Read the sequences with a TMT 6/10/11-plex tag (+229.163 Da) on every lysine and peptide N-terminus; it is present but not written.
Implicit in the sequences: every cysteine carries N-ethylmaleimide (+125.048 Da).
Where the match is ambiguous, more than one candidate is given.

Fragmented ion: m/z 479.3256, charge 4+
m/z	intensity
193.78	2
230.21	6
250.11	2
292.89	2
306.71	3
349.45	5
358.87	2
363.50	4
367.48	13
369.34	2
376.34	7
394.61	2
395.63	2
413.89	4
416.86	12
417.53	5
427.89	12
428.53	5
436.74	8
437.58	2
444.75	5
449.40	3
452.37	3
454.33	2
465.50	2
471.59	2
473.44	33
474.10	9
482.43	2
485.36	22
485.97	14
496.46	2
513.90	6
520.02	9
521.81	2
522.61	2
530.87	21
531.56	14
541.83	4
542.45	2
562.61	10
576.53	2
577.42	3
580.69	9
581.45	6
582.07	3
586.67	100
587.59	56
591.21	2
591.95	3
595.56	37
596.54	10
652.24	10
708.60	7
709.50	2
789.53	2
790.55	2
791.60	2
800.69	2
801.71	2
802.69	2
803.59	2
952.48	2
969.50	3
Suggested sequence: RLLLEDLVKK, 0.99
Modifications: only the fixed ones
Molecular formula: C80[13C]12H163N18[15N]3O21
Intensity explained: 51%
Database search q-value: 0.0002
From protein: Acetyl-CoA carboxylase 1 (Acaca, Q5SWU9)
Species: Mus musculus
Order not shown by the fragments: R1-L3
Fragment annotation:
367.48 → y2++
376.34 → y1+
416.86 → y3++
427.89 → b5++
473.44 → y4++
482.43 → b2-NH3+
485.36 → b6++
530.87 → y5++
541.83 → b7++
586.67 → y6-H2O++
595.56 → y6++
652.24 → y7++
969.50 → b6+

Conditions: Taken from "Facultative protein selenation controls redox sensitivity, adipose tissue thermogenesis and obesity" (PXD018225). The sample was sourced from Mus musculus. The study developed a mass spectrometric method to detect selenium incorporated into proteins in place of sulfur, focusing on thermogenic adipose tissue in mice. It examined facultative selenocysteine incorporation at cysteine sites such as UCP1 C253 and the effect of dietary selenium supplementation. Protease: trypsin. Note that the data were acquired on LTQ Orbitrap Velos with CID fragmentation. Fragment tolerance: 0.5 m/z.